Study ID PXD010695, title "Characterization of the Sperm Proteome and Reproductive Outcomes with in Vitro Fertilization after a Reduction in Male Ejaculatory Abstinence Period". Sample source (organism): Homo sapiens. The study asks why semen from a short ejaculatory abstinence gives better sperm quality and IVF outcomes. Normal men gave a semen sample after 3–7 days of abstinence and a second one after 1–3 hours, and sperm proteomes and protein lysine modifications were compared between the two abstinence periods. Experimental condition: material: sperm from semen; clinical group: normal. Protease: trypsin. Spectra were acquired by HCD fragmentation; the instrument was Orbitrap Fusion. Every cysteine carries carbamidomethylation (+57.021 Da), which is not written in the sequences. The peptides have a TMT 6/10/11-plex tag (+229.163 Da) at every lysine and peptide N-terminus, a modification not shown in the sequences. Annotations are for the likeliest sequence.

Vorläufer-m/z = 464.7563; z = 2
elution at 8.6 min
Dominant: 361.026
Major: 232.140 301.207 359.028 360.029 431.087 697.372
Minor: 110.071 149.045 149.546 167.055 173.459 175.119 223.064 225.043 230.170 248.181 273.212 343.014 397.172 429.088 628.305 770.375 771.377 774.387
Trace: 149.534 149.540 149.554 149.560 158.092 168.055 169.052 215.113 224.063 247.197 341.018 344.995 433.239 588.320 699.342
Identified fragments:
ion	m/z
y1	175.119
y2	232.140
y6	628.305
b1	301.207
b5	697.372
y1-NH3	158.092
y2-NH3	215.113
a1	273.212
internal PPSD	397.172
whole tag	230.170
Candidates, best first:
#1 APPSDGR: fairly confident
Mods: only the fixed ones
Calculated monoisotopic mass: 927.4977 Da
Mass error: +0.4 ppm
Cleavages seen: 3 of 6
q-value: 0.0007
Taxon: Homo sapiens
Precursor neutral mass: 927.498 Da